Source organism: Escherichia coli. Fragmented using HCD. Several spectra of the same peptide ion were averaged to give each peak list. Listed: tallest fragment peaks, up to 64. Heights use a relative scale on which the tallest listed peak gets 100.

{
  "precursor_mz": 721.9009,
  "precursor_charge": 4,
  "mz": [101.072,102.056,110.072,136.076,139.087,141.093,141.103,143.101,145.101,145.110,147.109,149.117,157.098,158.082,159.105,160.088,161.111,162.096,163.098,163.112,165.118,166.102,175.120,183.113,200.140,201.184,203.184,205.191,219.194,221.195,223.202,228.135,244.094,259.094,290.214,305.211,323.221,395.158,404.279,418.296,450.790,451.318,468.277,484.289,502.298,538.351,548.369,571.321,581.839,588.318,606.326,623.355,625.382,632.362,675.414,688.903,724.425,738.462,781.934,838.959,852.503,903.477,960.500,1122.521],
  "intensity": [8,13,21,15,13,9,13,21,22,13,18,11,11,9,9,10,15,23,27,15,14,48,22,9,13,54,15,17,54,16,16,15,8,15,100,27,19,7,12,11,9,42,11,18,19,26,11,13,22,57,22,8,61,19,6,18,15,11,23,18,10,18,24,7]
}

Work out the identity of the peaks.
451.32 → y1 +K[iTRAQ8plex]
538.35 → y2 +S
625.38 → y3 +S
738.46 → y4 +I
852.50 → y5 +N
468.28 → b1 +[iTRAQ8plex]-Y
450.79 → b2^2 +K[iTRAQ8plex]
581.84 → b4^2 +FD
632.36 → b5^2 +T
688.90 → b6^2 +I
724.43 → b7^2 +A
781.93 → b8^2 +D
838.96 → b9^2 +N
903.48 → b10^2 +E
960.50 → b11^2 +N
623.36 → b5-H2O^2
102.06 → imm. E
136.08 → imm. Y
305.21 → cleaved tag

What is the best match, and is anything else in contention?
[iTRAQ8plex]-YK[iTRAQ8plex]FDTIADNENLNISSK[iTRAQ8plex], very strong, 99%

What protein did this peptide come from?
Membrane protein insertase YidC (yidC, P25714), residues 233 to 249.

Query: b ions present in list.
b1, b2, b4, b5, b6, b7, b8, b9, b10 and b11.